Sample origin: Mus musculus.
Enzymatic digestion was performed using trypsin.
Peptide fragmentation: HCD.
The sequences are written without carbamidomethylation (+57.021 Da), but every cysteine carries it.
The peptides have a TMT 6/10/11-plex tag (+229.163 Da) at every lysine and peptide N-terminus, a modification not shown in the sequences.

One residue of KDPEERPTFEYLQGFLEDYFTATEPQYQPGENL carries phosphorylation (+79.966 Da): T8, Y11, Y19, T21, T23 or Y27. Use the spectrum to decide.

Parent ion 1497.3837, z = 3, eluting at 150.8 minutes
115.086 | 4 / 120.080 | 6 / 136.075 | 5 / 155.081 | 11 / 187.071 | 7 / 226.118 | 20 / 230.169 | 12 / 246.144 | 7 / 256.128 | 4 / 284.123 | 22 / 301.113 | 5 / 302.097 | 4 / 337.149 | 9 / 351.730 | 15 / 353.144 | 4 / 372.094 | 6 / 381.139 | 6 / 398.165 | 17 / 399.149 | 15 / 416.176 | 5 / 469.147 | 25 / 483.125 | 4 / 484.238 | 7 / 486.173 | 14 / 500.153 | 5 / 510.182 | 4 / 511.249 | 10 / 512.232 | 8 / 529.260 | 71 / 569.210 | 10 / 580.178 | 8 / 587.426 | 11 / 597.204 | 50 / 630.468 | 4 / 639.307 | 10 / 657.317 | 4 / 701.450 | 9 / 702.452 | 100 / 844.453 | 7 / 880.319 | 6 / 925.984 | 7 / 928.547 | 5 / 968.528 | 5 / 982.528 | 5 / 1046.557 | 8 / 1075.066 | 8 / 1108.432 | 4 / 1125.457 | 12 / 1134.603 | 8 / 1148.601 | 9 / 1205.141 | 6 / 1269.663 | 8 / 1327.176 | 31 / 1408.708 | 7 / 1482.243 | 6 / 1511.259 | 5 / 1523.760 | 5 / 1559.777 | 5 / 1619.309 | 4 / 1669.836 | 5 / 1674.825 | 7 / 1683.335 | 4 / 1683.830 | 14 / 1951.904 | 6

The signal assigned to y_9 at 1125.457 and b_24++ at 1683.335 is compatible with Y27 and not with T23. The fragment evidence, y_9 at 1125.457 and b_24++ at 1683.335, agrees with Y27 but not with T21. Y27 fits y_9 at 1125.457, b_19++ at 1408.708 and b_20++ at 1482.243; the alternative, Y19, fails to. KDPEERPTFEYLQGFLEDYFTATEPQY(ph)QPGENL, modified at Y27.

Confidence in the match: 0.90
Fragment matches: 246.144 is y_2 +NL, 529.260 is y_5 +PGE, 657.317 is y_6 +Q, 1125.457 is y_9 +PQY(ph), 587.426 is b_1 +K, 702.452 is b_2 +D, 351.730 is b_2++, 928.547 is b_4 +PE, 844.453 is b_10++, 925.984 is b_11++ +Y, 982.528 is b_12++ +L, 1046.557 is b_13++ +Q, 1075.066 is b_14++ +G, 1148.601 is b_15++ +F, 1205.141 is b_16++ +L, 1269.663 is b_17++ +E, 1327.176 is b_18++ +D, 1408.708 is b_19++ +Y, 1482.243 is b_20++ +F, 1683.335 is b_24++, 511.249 is y_5-H2O, 512.232 is y_5-NH3, 639.307 is y_6-H2O, 1108.432 is y_9-NH3, 1523.760 is b_21-H2O++, 1559.777 is b_22-NH3++, 1674.825 is b_24-NH3++, 155.081 is int PG, 187.071 is int GE, 226.118 is int PQ, 284.123 is int PGE, 301.113 is int GEN, 372.094 is int QY(ph), 398.165 is int PGEN, 469.147 is int PQY(ph), 500.153 is int QY(ph)Q, 597.204 is int PQY(ph)Q, 120.080 is Imm-F, 136.075 is Imm-Y, 230.169 is tag ion, 1683.830 is b_24++ 13C